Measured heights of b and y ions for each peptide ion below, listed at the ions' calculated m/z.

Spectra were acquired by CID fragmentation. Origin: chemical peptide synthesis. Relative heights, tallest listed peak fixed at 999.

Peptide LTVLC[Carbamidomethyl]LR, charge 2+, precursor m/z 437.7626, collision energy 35
```text
- mz=175.1190 intensity=30 label=y1
- mz=215.1390 intensity=310 label=b2
- mz=288.2030 intensity=60 label=y2
- mz=314.2074 intensity=50 label=b3
- mz=330.6967 intensity=160 label=y5(2+)
- mz=381.2206 intensity=260 label=y6(2+)
- mz=427.2915 intensity=90 label=b4
- mz=448.2337 intensity=270 label=y3
- mz=561.3177 intensity=430 label=y4
- mz=587.3221 intensity=20 label=b5
- mz=660.3862 intensity=999 label=y5
- mz=700.4062 intensity=20 label=b6
- mz=761.4338 intensity=80 label=y6
```

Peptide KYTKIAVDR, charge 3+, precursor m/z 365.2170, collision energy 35
```text
- mz=175.1190 intensity=60 label=y1
- mz=230.6293 intensity=60 label=y4(2+)
- mz=287.1714 intensity=150 label=y5(2+)
- mz=290.1459 intensity=80 label=y2
- mz=292.1656 intensity=10 label=b2
- mz=317.6998 intensity=40 label=b5(2+)
- mz=351.2189 intensity=40 label=y6(2+)
- mz=389.2143 intensity=250 label=y3
- mz=393.2133 intensity=30 label=b3
- mz=401.7427 intensity=110 label=y7(2+)
- mz=402.7525 intensity=50 label=b7(2+)
- mz=460.2514 intensity=470 label=y4
- mz=483.2744 intensity=999 label=y8(2+)
- mz=521.3082 intensity=100 label=b4
- mz=573.3355 intensity=100 label=y5
- mz=701.4304 intensity=20 label=y6
```

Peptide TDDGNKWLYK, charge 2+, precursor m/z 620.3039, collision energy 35
```text
- mz=217.0819 intensity=30 label=b2
- mz=310.1761 intensity=110 label=y2
- mz=332.1089 intensity=90 label=b3
- mz=389.1303 intensity=10 label=b4
- mz=423.2602 intensity=50 label=y3
- mz=426.2423 intensity=10 label=y6(2+)
- mz=454.7531 intensity=240 label=y7(2+)
- mz=465.7194 intensity=10 label=b8(2+)
- mz=503.1732 intensity=130 label=b5
- mz=512.2665 intensity=999 label=y8(2+)
- mz=547.2511 intensity=40 label=b9(2+)
- mz=569.7800 intensity=100 label=y9(2+)
- mz=609.3395 intensity=120 label=y4
- mz=631.2682 intensity=20 label=b6
- mz=737.4344 intensity=30 label=y5
- mz=817.3475 intensity=30 label=b7
- mz=851.4774 intensity=20 label=y6
- mz=908.4988 intensity=110 label=y7
- mz=930.4316 intensity=80 label=b8
- mz=1023.5258 intensity=90 label=y8
- mz=1093.4949 intensity=90 label=b9
```

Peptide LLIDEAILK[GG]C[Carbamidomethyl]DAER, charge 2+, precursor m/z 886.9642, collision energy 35
```text
- mz=304.1616 intensity=30 label=y2
- mz=340.2595 intensity=30 label=b3
- mz=375.1987 intensity=160 label=y3
- mz=455.2864 intensity=50 label=b4
- mz=490.2256 intensity=110 label=y4
- mz=503.2427 intensity=10 label=y7(2+)
- mz=559.7848 intensity=20 label=y8(2+)
- mz=584.3290 intensity=30 label=b5
- mz=595.3033 intensity=20 label=y9(2+)
- mz=650.2562 intensity=769 label=y5
- mz=655.3661 intensity=350 label=b6
- mz=659.8246 intensity=40 label=y10(2+)
- mz=717.3381 intensity=100 label=y11(2+)
- mz=768.4502 intensity=360 label=b7
- mz=773.8801 intensity=230 label=y12(2+)
- mz=799.9083 intensity=20 label=b13(2+)
- mz=830.4222 intensity=330 label=y13(2+)
- mz=892.3942 intensity=390 label=y6
- mz=1005.4782 intensity=999 label=y7
- mz=1118.5623 intensity=400 label=y8
- mz=1123.6721 intensity=200 label=b9
- mz=1189.5994 intensity=230 label=y9
- mz=1283.7028 intensity=30 label=b10
- mz=1318.6420 intensity=90 label=y10
- mz=1398.7297 intensity=60 label=b11
- mz=1433.6689 intensity=90 label=y11
- mz=1469.7668 intensity=20 label=b12
- mz=1546.7529 intensity=30 label=y12
- mz=1598.8094 intensity=60 label=b13
```

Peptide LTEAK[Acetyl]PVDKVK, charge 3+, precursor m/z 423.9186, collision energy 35
```text
- mz=187.6417 intensity=80 label=y3(2+)
- mz=215.1390 intensity=120 label=b2
- mz=343.2158 intensity=20 label=y6(2+)
- mz=344.1816 intensity=10 label=b3
- mz=374.2762 intensity=10 label=y3
- mz=415.2187 intensity=10 label=b4
- mz=463.7871 intensity=130 label=y8(2+)
- mz=489.3031 intensity=20 label=y4
- mz=528.3084 intensity=999 label=y9(2+)
- mz=562.3215 intensity=10 label=b10(2+)
- mz=578.8323 intensity=370 label=y10(2+)
- mz=585.3243 intensity=10 label=b5
- mz=685.4243 intensity=50 label=y6
```